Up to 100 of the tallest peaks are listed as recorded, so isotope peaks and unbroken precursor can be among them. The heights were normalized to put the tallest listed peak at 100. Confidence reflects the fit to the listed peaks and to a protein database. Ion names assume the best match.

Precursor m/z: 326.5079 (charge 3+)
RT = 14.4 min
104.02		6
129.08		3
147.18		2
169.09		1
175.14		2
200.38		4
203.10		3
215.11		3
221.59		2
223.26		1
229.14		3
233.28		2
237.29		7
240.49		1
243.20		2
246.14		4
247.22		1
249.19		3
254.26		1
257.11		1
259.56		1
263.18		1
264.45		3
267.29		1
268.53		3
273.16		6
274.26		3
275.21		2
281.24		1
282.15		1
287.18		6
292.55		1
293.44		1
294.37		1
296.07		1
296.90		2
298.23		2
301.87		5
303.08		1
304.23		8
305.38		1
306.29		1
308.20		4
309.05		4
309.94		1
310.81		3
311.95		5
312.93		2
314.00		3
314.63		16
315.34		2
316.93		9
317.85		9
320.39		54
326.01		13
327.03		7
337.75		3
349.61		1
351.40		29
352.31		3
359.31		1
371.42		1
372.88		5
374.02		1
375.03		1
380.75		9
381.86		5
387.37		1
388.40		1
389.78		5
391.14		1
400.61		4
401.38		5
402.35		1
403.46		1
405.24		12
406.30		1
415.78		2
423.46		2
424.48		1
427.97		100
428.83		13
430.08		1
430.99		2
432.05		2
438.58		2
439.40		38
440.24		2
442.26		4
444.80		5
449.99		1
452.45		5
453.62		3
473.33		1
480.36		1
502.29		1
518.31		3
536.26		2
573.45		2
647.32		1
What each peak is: y1 +R (175.14), y2 +E (304.23), y3 +T (405.24), y6²⁺ +LEM (389.78), b4 (442.26), y6-H2O²⁺ (380.75), parent-H2O³⁺ (320.39), imm M (104.02), y3 isotope (406.30)
Possible sequences:
1. AKLEMTER (very strong)
Monoisotopic mass: 976.5012 Da
Mass error: +0.7 ppm
Intensity explained: 19%
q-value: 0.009
Order not fixed by the main ion series: A1-K2, L3-E4

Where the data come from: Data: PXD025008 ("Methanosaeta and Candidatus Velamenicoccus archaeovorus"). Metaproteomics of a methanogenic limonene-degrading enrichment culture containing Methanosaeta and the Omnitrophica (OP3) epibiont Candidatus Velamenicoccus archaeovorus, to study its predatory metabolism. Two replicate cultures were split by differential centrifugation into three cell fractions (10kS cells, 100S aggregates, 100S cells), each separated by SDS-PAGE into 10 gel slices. Sample conditions: run type: fraction series; organism: Methanosaeta and Candidatus Velamenicoccus archaeovorus (enrichment culture); material: cells; medium: methanogenic medium with limonene as carbon source; fraction: gel slice 10. Proteolysis: trypsin. Instrument: LTQ Orbitrap Velos (fragmentation by CID). Fragment m/z values are accurate only to about 0.5.